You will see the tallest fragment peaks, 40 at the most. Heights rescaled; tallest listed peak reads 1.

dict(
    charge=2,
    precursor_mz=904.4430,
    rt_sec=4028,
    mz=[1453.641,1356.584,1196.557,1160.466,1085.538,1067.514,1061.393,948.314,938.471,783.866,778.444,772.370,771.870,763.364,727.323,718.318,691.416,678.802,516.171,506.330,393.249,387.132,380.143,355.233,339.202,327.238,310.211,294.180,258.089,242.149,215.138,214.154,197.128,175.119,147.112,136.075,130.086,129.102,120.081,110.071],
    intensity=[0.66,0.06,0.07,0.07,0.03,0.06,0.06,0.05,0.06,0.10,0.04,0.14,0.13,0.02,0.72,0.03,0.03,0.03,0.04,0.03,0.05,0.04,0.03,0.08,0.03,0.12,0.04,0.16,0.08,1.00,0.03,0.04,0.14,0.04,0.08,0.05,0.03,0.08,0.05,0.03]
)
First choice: GALLPC(cam)EEC(cam)SGQLVFK (confidence 99%)
PTMs: carbamidomethylation on C6 and carbamidomethylation on C9 | Formula: C78H126N20O25S2 | Theoretical neutral mass: 1806.8644 Da | Mass error: +3.9 ppm | Intensity explained: 81% | Measured neutral mass: 1806.871 Da | Peptide ends: one end was not made by the enzyme
Identified fragments: 242.149: b_3, 727.323: y_12^2, 1453.641: y_12, 294.180: y_2, 327.238: a_4, 783.866: y_13^2, 129.102: y_1-18, 258.089: PC(cam) internal, 147.112: y_1, 355.233: b_4, 1196.557: y_10, 938.471: y_8, 1067.514: y_9, 1356.584: y_11, 120.081: immonium F, 393.249: y_3, 387.132: PC(cam)E internal, 516.171: PC(cam)EE internal, 778.444: y_7, 214.154: a_3, 718.318: y_12-18^2, 506.330: y_4, 691.416: y_6, 678.802: y_11^2, 130.086: y_1-17

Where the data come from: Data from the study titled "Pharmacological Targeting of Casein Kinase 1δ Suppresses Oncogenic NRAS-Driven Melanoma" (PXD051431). Sample source (organism): Homo sapiens. Recorded for this sample: material: cells; treatment: bait: FLAG-S-USP46; extract: tandem affinity purification (anti-FLAG then S-protein). The enzyme used for digestion was trypsin. Acquired on Q Exactive with HCD.